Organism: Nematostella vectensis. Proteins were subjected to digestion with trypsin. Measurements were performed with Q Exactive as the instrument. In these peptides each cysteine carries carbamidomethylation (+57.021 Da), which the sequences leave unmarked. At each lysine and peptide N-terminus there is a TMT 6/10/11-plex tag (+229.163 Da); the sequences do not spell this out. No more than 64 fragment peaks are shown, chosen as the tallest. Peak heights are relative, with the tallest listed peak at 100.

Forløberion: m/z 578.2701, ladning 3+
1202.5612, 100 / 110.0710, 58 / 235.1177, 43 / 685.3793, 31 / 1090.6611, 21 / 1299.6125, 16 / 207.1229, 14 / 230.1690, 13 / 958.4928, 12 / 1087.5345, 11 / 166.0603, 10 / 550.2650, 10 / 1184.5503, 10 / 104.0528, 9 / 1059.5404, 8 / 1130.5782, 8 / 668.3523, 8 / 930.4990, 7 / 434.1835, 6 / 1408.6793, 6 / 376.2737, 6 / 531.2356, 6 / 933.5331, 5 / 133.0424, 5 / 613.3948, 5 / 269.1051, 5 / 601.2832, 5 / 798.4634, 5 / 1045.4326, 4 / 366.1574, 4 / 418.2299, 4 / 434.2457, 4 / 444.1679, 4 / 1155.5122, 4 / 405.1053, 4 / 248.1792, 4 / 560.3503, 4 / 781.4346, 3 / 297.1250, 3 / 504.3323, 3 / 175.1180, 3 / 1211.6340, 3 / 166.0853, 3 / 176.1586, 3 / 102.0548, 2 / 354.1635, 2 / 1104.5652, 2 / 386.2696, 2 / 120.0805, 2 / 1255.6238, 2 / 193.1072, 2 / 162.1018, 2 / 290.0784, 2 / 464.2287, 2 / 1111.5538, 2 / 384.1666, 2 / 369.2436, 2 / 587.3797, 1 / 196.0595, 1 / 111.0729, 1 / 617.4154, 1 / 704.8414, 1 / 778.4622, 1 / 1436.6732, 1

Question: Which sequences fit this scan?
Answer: RPSDICEDPHMF
How sure: confident, 99%

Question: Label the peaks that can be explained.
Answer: 1202.5612 b8, 110.0710 H immonium, 235.1177 internal PH, 685.3793 b4, 1299.6125 b9, 207.1229 internal PH-CO, 230.1690 tag ion, 958.4928 b6, 1087.5345 b7, 1184.5503 b8-H2O, 104.0528 M immonium, 1059.5404 a7, 668.3523 b4-NH3, 930.4990 a6, 434.1835 y3, 1408.6793 a10, 531.2356 y4, 133.0424 C(cam) immonium, 269.1051 internal HM, 798.4634 b5, 366.1574 internal PHM, 405.1053 internal CED, 781.4346 b5-NH3, 297.1250 y2, 166.0853 y1, 102.0548 E immonium, 386.2696 b1, 120.0805 F immonium, 290.0784 internal CE, 111.0729 H immonium isotope, 1436.6732 b10